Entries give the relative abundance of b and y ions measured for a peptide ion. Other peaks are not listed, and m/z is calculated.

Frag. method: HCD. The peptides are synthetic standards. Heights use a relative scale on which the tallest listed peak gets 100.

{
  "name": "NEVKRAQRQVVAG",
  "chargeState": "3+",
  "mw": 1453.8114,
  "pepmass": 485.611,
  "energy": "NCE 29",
  "mz_array": [147.08, 244.09, 343.16, 492.79, 556.84, 605.34, 606.37, 654.88, 670.89, 690.40],
  "intensity_array": [26, 17, 4, 7, 32, 19, 100, 30, 24, 11],
  "ann": ["y2", "b2", "b3", "y9^2", "y10^2", "b10^2", "y11^2", "b11^2", "y12^2", "b12^2"]
}

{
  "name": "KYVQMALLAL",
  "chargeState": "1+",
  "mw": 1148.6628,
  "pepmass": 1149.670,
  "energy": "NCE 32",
  "mz_array": [292.17, 391.23, 519.29, 650.33, 721.37, 834.45, 947.54, 1018.58],
  "intensity_array": [9, 12, 13, 22, 65, 100, 79, 45],
  "ann": ["b2", "b3", "b4", "b5", "b6", "b7", "b8", "b9"]
}

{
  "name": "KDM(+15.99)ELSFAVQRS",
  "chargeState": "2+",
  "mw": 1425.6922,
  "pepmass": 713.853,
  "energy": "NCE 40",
  "mz_array": [106.05, 244.13, 262.15, 390.21, 489.28, 560.32, 707.38, 794.42, 907.50, 1036.54],
  "intensity_array": [4, 27, 10, 16, 17, 32, 53, 100, 57, 31],
  "ann": ["y1", "b2", "y2", "y3", "y4", "y5", "y6", "y7", "y8", "y9"]
}

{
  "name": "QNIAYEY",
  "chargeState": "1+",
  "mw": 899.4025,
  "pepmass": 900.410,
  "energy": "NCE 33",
  "mz_array": [182.08, 243.11, 311.12, 356.19, 427.23, 590.29, 719.34],
  "intensity_array": [3, 100, 3, 63, 25, 5, 4],
  "ann": ["y1", "b2", "y2", "b3", "b4", "b5", "b6"]
}